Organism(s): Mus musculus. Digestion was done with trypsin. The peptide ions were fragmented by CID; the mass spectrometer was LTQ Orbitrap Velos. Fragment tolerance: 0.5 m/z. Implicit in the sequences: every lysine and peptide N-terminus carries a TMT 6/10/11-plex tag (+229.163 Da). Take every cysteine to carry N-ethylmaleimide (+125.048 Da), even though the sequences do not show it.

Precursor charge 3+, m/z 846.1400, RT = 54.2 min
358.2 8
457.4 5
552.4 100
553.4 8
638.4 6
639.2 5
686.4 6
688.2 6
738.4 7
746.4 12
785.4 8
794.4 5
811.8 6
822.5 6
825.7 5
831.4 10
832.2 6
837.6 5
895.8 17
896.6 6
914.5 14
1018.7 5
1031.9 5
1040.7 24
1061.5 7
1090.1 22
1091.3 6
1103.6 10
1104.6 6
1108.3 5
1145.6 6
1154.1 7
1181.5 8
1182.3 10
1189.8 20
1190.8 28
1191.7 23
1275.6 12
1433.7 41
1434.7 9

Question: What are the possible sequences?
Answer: QVGATVEFTVGDKPVNNFR (confidence 99%)

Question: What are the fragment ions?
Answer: y6 at 746.4; y7 at 1103.6; y7 2+ at 552.4; y9 at 1275.6; y9 2+ at 638.4; y11 2+ at 738.4; y12 2+ at 811.8; y17 2+ at 1040.7; y18 2+ at 1090.1; b1 at 358.2; b2 at 457.4; b5 at 686.4; b6 at 785.4; b7 at 914.5; b8 at 1061.5; b12 at 1433.7; b13 2+ at 895.8; b17 2+ at 1108.3; b18 2+ at 1181.5; b9-NH3 at 1145.6; y7 M+1 at 1104.6; b12 M+1 at 1434.7